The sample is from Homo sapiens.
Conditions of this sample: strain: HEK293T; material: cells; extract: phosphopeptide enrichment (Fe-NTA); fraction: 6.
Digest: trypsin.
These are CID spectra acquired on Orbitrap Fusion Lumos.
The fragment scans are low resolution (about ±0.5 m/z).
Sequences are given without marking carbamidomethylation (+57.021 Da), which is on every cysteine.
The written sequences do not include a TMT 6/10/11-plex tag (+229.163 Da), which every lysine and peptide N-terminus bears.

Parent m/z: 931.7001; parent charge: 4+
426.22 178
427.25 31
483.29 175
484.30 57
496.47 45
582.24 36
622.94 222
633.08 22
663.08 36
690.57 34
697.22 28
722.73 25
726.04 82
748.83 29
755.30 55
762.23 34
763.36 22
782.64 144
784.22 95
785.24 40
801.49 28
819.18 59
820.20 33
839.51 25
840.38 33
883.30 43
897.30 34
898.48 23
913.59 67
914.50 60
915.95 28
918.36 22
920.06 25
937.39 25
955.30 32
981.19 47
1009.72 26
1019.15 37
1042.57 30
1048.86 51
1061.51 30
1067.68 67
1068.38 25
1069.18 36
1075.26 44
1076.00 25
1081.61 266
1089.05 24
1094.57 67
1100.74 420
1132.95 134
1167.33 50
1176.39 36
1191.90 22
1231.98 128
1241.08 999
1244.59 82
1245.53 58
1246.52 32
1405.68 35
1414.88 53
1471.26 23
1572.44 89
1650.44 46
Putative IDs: {"ILHTLLASGEDALDFT(ph)QESEPSYISDVGPPGR": 0.80, "ILHTLLASGEDALDFTQES(ph)EPSYISDVGPPGR": 0.20}
Same sequence; the site is what is uncertain.
Protein's organism: Homo sapiens
Precursor neutral mass: 3722.771 Da
Peak assignments, assuming the first:
m/z 1241.08: b20++
m/z 622.94: y12++
m/z 426.22: y4
m/z 483.29: y5
m/z 782.64: b13++
m/z 1132.95: b18++
m/z 1231.98: b20-H2O++ or b20-NH3++
m/z 784.22: y8
m/z 1572.44: b27-H3PO4++
m/z 1244.59: y12
m/z 726.04: b12++
m/z 913.59: b15++
m/z 1245.53: y12 13C
m/z 484.30: y5 13C
m/z 496.47: b7++
m/z 785.24: y8 13C
m/z 1019.15: b17-H3PO4++
m/z 582.24: y6
m/z 955.30: b16-H3PO4++
m/z 427.25: y4 13C
m/z 1042.57: y10-H2O
m/z 697.22: y7
m/z 1191.90: b20-H3PO4++